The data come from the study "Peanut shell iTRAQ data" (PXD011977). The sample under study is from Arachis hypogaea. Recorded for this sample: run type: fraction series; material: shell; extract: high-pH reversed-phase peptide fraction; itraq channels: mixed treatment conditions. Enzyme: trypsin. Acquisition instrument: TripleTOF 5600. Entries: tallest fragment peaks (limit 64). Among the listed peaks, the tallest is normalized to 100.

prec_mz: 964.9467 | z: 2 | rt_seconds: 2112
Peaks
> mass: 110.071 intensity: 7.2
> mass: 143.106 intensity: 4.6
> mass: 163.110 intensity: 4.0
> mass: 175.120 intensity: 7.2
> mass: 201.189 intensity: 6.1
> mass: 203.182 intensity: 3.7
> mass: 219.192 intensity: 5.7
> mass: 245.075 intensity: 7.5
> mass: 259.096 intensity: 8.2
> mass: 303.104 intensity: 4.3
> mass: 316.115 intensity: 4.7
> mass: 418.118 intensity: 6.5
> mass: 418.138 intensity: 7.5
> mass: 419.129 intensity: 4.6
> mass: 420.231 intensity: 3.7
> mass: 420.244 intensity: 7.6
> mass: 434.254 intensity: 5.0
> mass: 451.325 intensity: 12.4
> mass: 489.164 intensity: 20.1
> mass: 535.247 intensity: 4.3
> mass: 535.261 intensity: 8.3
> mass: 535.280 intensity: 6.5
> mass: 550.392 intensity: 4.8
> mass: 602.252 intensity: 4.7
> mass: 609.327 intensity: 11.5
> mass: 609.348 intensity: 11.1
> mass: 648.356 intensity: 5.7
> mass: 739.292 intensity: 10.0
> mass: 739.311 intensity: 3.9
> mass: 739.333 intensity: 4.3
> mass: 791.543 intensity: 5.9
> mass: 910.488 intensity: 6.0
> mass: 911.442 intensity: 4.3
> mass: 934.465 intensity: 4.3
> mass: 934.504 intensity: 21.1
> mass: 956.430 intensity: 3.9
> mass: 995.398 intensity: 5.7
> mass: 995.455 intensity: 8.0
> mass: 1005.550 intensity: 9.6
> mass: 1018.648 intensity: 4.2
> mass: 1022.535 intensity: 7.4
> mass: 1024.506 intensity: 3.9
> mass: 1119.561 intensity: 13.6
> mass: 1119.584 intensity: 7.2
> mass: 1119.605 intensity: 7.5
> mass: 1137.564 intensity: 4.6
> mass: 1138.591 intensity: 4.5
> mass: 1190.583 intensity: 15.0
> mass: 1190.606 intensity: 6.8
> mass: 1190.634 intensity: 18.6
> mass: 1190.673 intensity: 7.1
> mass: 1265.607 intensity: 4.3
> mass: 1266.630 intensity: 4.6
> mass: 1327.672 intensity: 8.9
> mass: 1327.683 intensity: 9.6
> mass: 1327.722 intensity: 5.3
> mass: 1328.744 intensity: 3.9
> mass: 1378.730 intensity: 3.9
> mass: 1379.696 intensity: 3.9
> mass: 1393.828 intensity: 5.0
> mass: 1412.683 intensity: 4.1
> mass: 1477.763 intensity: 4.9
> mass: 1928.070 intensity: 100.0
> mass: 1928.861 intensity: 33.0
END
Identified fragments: 110.071 is imm. H; 175.120 is y1; 303.104 is b2; 316.115 is EDA internal; 418.118 is b3; 489.164 is b4; 602.252 is b5; 609.327 is y5; 739.311 is b6; 934.504 is y8; 956.430 is precursor-NH3^2+; 995.398 is b9; 1005.550 is y9; 1119.584 is y10; 1190.606 is y11; 1327.672 is y12
Best hit: [Acetyl]-MEDALHANAPLDYASIR, secure, 99%
Modified residues: acetylation on the N-terminus
Share of listed intensity explained: 24%
Bond coverage: 10 of 16
Order not fixed by the main ion series: M1-E2, P10-D12, Y13-I16